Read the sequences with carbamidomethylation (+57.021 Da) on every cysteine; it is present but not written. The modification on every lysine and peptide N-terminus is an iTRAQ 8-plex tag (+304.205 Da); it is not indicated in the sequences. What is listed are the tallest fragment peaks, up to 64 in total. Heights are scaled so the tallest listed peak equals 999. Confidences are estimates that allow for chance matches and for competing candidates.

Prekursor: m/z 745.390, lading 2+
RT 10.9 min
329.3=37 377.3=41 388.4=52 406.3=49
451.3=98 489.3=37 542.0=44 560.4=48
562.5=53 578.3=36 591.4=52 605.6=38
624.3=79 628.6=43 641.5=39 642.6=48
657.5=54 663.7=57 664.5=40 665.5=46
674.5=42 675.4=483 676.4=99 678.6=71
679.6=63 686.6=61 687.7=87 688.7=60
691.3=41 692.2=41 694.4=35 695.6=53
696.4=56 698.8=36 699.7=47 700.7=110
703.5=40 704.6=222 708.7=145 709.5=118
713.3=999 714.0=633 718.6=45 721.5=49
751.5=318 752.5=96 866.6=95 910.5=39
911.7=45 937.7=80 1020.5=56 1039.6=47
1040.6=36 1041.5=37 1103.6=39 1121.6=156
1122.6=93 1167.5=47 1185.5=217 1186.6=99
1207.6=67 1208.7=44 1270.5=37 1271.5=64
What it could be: {"TM[+15.9949]ADGNEK": 0.90}
PTMs: oxidation on M2
Elemental formula: C47[13C]14H104N16[15N]2O22S
Intensity explained: 17%
Bonds covered: 7 of 7
Protein: 14-3-3 protein eta (Ywhah, P68511)
Observed mass: 1488.765 Da
Residues the ladder does not order: none
Peak labels:
329.3=37[?] 377.3=41[?] 388.4=52[?] 406.3=49[b_1]
451.3=98[y_1] 489.3=37[?] 542.0=44[?] 560.4=48[?]
562.5=53[y_2-18] 578.3=36[?] 591.4=52[?] 605.6=38[?]
624.3=79[b_3] 628.6=43[?] 641.5=39[?] 642.6=48[?]
657.5=54[?] 663.7=57[?] 664.5=40[?] 665.5=46[?]
674.5=42[?] 675.4=483[?] 676.4=99[?] 678.6=71[?]
679.6=63[?] 686.6=61[?] 687.7=87[?] 688.7=60[?]
691.3=41[?] 692.2=41[?] 694.4=35[y_3] 695.6=53[?]
696.4=56[?] 698.8=36[?] 699.7=47[?] 700.7=110[?]
703.5=40[?] 704.6=222[?] 708.7=145[?] 709.5=118[?]
713.3=999[?] 714.0=633[?] 718.6=45[?] 721.5=49[b_4-18]
751.5=318[y_4] 752.5=96[y_4 isotope] 866.6=95[y_5] 910.5=39[b_6]
911.7=45[?] 937.7=80[y_6] 1020.5=56[?] 1039.6=47[b_7]
1040.6=36[b_7 isotope] 1041.5=37[?] 1103.6=39[?] 1121.6=156[?]
1122.6=93[?] 1167.5=47[?] 1185.5=217[?] 1186.6=99[?]
1207.6=67[?] 1208.7=44[?] 1270.5=37[?] 1271.5=64[?]

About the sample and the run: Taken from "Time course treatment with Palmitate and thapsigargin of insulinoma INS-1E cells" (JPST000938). This sample is of Rattus rattus origin. Sample details: material: INS-1E insulinoma cells; strain: INS-1E. Proteins were cut into peptides with trypsin. Acquired on LTQ Orbitrap Velos with CID. MS2 resolution: low (0.5 m/z tolerance).